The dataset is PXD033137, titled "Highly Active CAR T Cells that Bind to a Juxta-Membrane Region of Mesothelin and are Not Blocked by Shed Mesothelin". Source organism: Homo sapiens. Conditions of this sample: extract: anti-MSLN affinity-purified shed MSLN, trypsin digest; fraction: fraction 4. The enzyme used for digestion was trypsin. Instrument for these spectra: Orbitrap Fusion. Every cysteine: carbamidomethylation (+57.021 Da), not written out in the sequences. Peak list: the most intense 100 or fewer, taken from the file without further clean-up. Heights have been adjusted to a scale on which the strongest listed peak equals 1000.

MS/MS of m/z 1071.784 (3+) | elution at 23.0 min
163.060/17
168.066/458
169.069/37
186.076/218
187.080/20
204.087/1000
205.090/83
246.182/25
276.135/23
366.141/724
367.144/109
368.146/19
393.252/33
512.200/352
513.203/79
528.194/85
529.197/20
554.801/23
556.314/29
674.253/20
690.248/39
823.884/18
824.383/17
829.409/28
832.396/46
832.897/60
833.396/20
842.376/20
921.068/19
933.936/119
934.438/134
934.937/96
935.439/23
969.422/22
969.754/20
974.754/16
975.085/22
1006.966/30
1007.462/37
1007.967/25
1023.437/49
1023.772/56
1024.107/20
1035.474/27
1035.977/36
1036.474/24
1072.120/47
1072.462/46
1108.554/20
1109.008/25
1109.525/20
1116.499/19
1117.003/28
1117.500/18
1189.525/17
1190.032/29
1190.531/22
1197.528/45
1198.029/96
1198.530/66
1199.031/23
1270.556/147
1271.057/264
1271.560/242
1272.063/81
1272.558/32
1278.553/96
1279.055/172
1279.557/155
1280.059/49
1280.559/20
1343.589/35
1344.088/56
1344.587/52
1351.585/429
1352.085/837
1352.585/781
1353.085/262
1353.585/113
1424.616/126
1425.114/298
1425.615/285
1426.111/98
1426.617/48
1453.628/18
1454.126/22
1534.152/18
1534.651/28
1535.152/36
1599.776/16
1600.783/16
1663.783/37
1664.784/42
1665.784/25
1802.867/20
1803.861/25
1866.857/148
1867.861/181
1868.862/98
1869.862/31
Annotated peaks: 246.182 is y2 | 393.252 is y3 | 556.314 is y4 | 829.409 is y7 | 168.066 is HexNAc-2H2O | 186.076 is HexNAc-H2O | 204.087 is HexNAc | 366.141 is HexHexNAc | 512.200 is HexHexNAcFuc | 528.194 is Hex2HexNAc | 832.396 is Y0 2+ | 933.936 is Y1 2+ | 1006.966 is Y1+Fuc 2+ | 1035.474 is Y2 2+ | 1116.499 is Y3 2+ | 1197.528 is Y4 2+ | 1278.553 is Y5 2+ | 1663.783 is Y0 | 1866.857 is Y1 | 276.135 is FQ internal | 169.069 is HexNAc-2H2O 13C | 187.080 is HexNAc-H2O 13C | 205.090 is HexNAc 13C | 367.144 is HexHexNAc 13C | 368.146 is HexHexNAc 13C2 | 513.203 is HexHexNAcFuc 13C | 529.197 is Hex2HexNAc 13C | 832.897 is Y0 2+ 13C | 833.396 is Y0 2+ 13C2 | 934.438 is Y1 2+ 13C | 934.937 is Y1 2+ 13C2 | 935.439 is Y1 2+ 13C3 | 1007.462 is Y1+Fuc 2+ 13C | 1007.967 is Y1+Fuc 2+ 13C2 | 1035.977 is Y2 2+ 13C | 1036.474 is Y2 2+ 13C2 | 1117.003 is Y3 2+ 13C | 1117.500 is Y3 2+ 13C2 | 1198.029 is Y4 2+ 13C | 1198.530 is Y4 2+ 13C2 | 1199.031 is Y4 2+ 13C3 | 1279.055 is Y5 2+ 13C | 1279.557 is Y5 2+ 13C2 | 1280.059 is Y5 2+ 13C3 | 1664.784 is Y0 13C | 1665.784 is Y0 13C2 | 1867.861 is Y1 13C | 1868.862 is Y1 13C2 | 1869.862 is Y1 13C3
Best hit: LAFQNM(ox)NGSEYFVK carrying about 1550 Da of N-glycan of unsettled composition
ID confidence: high
Next best: none